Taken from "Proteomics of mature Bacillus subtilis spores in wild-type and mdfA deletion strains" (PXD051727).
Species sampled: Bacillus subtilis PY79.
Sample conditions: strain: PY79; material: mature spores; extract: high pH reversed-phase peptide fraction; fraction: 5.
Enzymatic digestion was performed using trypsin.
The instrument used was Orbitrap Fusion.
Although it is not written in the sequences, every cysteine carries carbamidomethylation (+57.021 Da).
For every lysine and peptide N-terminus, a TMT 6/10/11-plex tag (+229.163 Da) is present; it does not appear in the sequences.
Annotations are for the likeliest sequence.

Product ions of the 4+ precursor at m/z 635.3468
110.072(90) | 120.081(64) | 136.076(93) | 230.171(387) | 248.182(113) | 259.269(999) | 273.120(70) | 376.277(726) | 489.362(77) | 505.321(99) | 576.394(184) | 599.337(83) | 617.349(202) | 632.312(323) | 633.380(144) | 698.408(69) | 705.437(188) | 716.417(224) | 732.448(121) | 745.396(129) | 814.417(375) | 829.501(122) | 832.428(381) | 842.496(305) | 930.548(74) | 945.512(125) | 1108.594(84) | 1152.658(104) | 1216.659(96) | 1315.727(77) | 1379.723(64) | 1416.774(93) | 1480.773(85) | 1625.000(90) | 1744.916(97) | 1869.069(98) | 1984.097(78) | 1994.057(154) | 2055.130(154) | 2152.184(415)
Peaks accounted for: 376.277 -> y1 +K | 489.362 -> y2 +L | 576.394 -> y3 +S | 705.437 -> y4 +E | 842.496 -> y5 +H | 1216.659 -> y9 | 1480.773 -> y11 +TY | 632.312 -> b4 | 745.396 -> b5 +L | 832.428 -> b6 +S | 945.512 -> b7 +I | 1379.723 -> b11 | 1152.658 -> y9-CH4SO | 1315.727 -> y10-CH4SO | 1416.774 -> y11-CH4SO | 814.417 -> b6-H2O | 110.072 -> imm H | 136.076 -> imm Y | 230.171 -> tag ion
Proposed sequence: EGTDLSIITYGAM(ox)VHESLK [confident]
Calculated mass: 2537.3453 Da | Error: +5.0 ppm | Matched intensity: 52% | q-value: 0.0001 | Measured neutral mass: 2537.358 Da | Order not shown by the fragments: E1-D4, T9-Y10, A12-V14